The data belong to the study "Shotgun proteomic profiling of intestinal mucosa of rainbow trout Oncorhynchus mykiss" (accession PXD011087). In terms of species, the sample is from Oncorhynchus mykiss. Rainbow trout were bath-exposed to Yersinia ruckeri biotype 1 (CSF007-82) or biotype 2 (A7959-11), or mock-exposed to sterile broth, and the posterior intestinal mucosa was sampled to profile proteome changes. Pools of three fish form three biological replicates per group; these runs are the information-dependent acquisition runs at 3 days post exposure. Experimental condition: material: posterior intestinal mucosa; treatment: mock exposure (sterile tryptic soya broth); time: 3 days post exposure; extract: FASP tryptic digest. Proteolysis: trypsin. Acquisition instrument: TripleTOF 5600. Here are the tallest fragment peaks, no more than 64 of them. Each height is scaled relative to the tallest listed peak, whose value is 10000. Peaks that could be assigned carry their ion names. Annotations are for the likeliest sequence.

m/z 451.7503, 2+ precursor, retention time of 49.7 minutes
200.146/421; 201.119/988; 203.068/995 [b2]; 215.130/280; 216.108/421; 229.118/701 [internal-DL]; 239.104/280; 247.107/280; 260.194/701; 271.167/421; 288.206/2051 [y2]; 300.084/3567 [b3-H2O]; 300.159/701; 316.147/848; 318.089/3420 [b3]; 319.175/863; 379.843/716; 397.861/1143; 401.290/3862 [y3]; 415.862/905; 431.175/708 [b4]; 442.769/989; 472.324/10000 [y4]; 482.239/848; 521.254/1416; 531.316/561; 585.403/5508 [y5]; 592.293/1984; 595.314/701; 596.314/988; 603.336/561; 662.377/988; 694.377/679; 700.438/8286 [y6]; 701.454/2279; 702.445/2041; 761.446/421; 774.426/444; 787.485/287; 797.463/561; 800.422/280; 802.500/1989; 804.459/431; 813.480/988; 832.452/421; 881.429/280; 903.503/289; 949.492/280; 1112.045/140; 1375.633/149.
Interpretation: DSDLALLR (confidence 0.80) / DSDIALLR (confidence 0.20)